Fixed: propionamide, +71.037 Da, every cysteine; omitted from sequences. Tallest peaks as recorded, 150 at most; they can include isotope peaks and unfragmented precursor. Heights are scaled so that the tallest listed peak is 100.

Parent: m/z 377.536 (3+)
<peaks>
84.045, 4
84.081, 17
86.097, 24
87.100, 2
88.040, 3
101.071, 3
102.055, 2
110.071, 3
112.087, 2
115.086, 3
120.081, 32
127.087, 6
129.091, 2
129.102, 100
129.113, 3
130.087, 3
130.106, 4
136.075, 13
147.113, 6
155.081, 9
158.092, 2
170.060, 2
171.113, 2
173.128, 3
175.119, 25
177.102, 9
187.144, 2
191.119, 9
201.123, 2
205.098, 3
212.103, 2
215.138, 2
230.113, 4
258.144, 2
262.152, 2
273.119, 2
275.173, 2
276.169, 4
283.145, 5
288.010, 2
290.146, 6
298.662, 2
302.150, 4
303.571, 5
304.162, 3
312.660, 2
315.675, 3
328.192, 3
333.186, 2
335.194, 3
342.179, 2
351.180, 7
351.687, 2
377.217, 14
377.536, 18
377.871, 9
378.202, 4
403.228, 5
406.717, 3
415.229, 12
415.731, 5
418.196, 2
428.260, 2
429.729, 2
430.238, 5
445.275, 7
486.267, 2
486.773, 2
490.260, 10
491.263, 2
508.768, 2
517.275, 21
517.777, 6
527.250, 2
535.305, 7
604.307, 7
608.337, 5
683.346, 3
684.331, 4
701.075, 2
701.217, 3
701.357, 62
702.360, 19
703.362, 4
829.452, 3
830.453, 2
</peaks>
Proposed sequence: PGFKPNSIDR (99%)
Modifications: none
Molecular formula: C50H79N15O15
Calculated monoisotopic mass: 1129.5880 Da
Explained intensity: 59%
Bond coverage: 9 of 9
Measured neutral mass: 1129.586 Da
Residues whose order the peaks leave open: none
Fragment matches: imm K-NH3 (84.08) | imm L/I (86.10) | imm L/I iso1 (87.10) | imm D (88.04) | imm R-NH3 (112.09) | imm F (120.08) | a2 (127.09) | imm R (129.11) | b2 (155.08) | y1-NH3 (158.09) | internal SI-CO (173.13) | y1 (175.12) | internal GF-CO (177.10) | internal SI (201.12) | internal GF (205.10) | internal PN (212.10) | y2-NH3 (273.12) | internal FK (276.17) | y2 (290.15) | b3 (302.15) | b6-NH3^2+ (312.66) | y6-H2O^2+ (342.18) | y6^2+ (351.18) | p^3+ (377.54) | p^3+ iso1 (377.87) | p^3+ iso2 (378.20) | y3 (403.23) | y7-NH3^2+ (406.72) | y7^2+ (415.23) | y7^2+ iso1 (415.73) | y4 (490.26) | y4 iso1 (491.26) | y9^2+ (517.28) | y9^2+ iso1 (517.78) | y5 (604.31) | y6-H2O (683.35) | y6-NH3 (684.33) | y6 (701.36) | y6 iso1 (702.36) | y6 iso2 (703.36) | y7 (829.45) | y7 iso1 (830.45)

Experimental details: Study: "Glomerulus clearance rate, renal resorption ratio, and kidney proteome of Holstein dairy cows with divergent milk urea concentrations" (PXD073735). The sample was obtained from Bos taurus. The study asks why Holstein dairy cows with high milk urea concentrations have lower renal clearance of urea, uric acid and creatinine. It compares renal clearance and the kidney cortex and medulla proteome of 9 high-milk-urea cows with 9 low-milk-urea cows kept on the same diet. Experimental condition: strain: German Holstein; material: kidney cortex and medulla; medium: total mixed ration, 15% crude protein. Protein digestion was performed with trypsin. The experiment used Q Exactive HF as its mass spectrometer.